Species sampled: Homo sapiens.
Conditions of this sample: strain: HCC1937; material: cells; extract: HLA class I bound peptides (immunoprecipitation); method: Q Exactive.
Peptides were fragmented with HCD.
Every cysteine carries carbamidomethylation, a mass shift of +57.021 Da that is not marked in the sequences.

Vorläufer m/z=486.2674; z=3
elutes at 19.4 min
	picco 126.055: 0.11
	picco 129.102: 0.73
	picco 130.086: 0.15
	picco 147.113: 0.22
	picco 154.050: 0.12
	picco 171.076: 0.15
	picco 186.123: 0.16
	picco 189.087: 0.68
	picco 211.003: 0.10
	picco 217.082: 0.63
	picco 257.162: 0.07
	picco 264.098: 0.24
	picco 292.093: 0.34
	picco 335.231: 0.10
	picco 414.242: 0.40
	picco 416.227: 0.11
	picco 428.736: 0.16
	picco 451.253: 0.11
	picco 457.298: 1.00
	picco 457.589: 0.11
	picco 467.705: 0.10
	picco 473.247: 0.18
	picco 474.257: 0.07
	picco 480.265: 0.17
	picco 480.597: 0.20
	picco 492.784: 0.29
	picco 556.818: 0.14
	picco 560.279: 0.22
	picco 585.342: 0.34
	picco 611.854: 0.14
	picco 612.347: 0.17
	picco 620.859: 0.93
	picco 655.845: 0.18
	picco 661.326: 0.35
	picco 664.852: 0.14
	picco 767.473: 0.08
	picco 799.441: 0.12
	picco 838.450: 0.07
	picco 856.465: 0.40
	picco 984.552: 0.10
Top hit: SEAGKKGPGRPTGSK (0.90)
Modified residues: none | From protein: High mobility group protein B2 (HMGB2, P26583) | Position in protein: 168-182 | Precursor neutral mass: 1455.780 Da
Fragment assignments: 147.113 (y1), 799.441 (y8), 856.465 (y9), 428.736 (y9²⁺), 984.552 (y10), 492.784 (y10²⁺), 585.342 (y12²⁺), 620.859 (y13²⁺), 414.242 (y13³⁺), 217.082 (b2), 655.845 (b14²⁺), 129.102 (y1-H2O), 130.086 (y1-NH3), 838.450 (y9-H2O), 611.854 (y13-H2O²⁺), 612.347 (y13-NH3²⁺), 189.087 (a2), 480.265 (parent-H2O³⁺), 480.597 (parent-NH3³⁺), 186.123 (internal-GK), 257.162 (internal-AGK)